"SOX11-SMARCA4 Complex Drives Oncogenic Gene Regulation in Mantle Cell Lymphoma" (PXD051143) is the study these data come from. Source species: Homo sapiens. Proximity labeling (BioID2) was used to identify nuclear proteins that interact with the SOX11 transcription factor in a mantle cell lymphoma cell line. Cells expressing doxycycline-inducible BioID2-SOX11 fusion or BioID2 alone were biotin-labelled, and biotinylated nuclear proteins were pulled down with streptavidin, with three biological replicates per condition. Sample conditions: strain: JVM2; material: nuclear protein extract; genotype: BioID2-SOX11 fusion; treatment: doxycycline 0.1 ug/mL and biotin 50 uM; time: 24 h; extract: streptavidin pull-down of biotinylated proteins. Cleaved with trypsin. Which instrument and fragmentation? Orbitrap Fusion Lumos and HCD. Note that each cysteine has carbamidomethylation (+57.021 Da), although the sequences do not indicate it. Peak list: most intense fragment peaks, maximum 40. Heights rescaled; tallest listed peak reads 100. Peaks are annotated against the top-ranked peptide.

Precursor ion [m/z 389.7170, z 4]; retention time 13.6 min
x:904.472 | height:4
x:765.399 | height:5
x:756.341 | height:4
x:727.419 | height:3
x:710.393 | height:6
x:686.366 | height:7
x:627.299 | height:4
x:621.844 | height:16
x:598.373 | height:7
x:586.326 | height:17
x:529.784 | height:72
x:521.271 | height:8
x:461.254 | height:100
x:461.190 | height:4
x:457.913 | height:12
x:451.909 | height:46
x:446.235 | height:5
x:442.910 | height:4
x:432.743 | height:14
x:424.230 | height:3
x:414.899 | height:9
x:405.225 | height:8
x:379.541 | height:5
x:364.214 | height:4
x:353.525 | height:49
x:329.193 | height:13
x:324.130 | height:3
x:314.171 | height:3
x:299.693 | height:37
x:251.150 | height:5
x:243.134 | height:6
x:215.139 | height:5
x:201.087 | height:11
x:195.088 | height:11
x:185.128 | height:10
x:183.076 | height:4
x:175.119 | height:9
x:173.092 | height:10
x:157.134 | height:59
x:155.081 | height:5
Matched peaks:
175.119  y1+
329.193  y3+
598.373  y5+
299.693  y5++
727.419  y6+
364.214  y6++
432.743  y7++
461.254  y8++
529.784  y9++
353.525  y9+++
586.326  y10++
621.844  y11++
414.899  y11+++
686.366  y12++
457.913  y12+++
185.128  b2+
314.171  b3+
710.393  y6-NH3+
424.230  y7-NH3++
904.472  y8-NH3+
521.271  y9-NH3++
157.134  a2+
155.081  int(PG)
173.092  int(EA-CO)
183.076  int(EA-H2O)
195.088  int(HG)
201.087  int(EA)
215.139  int(IE-CO)
243.134  int(IE)
251.150  int(LH)
324.130  int(GHE)
461.190  int(HGHE)
First choice: AIEALHGHELRPGR (confidence 99%)
Modified residues: none
Elemental formula: C67H110N24O19
Precursor mass error: +0.6 ppm
Share of listed intensity explained: 87%
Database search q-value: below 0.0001
Taxon: Homo sapiens
Precursor neutral mass: 1554.839 Da